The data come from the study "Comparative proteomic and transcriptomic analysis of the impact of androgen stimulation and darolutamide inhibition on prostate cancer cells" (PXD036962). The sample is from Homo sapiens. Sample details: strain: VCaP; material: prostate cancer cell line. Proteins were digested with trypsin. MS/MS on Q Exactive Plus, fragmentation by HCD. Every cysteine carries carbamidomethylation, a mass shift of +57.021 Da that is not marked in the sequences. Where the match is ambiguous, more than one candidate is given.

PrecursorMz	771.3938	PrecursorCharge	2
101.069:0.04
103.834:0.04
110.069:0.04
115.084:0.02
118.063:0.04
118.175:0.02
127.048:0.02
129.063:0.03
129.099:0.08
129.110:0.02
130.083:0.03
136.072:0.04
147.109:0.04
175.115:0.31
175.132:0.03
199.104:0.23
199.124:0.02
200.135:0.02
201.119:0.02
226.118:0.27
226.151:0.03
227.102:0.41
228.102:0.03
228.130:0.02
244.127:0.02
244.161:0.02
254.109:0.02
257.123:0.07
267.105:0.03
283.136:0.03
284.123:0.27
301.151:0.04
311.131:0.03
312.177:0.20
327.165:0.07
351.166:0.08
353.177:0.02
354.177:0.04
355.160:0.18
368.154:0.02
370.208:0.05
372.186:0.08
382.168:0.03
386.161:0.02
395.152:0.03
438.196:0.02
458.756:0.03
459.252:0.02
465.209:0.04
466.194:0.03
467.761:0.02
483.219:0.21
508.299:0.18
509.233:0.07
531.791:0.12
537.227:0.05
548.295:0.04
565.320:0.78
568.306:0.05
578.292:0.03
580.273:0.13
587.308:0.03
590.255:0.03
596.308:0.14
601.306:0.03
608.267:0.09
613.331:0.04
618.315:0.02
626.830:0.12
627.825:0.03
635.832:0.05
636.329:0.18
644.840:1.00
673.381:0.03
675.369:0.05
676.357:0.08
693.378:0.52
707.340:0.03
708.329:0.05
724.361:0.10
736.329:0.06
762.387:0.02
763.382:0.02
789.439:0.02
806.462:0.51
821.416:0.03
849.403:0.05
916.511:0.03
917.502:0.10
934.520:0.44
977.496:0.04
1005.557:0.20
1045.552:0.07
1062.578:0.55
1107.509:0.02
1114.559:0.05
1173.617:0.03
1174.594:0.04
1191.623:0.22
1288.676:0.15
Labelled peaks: y12(2+) 644.840; y5 565.320; y10 1062.578; y6 693.378; y7 806.462; y8 934.520; internal PE 227.102; internal PEG 284.123; a3 226.118; y11 1191.623; internal PEGAQ 483.219; y2 312.177; y9 1005.557; y4 508.299; internal PEGA 355.160; y12-NH3(2+) 636.329; y12 1288.676; y11(2+) 596.308; a7 580.273; y10(2+) 531.791; y8-NH3 917.502; b7 608.267; y6-NH3 676.357; b4 351.166; y10-NH3 1045.552; a6 509.233; internal GAQ 257.123; b8 736.329; b6 537.227; internal QLQ 370.208; y12-H2O(2+) 635.832; a8 708.329; b9 849.403; H immonium 110.069; y11-NH3 1174.594; y5-NH3 548.295; a9 821.416; y11-H2O(2+) 587.308; b7-H2O 590.255; y11-H2O 1173.617; y8-NH3(2+) 459.252; y7-NH3 789.439; y8(2+) 467.761; parent-H2O(2+) 762.387
Peptide: D(-h2o)GVPEGAQLQGPVHR
Confidence: 85%
Mods: dehydration on D1 | Elemental formula: C66H104N22O21 | Calculated monoisotopic mass: 1540.7746 Da | Measured neutral mass: 1540.773 Da | Order taken from the database: D1-V3, P12-V13, H14-R15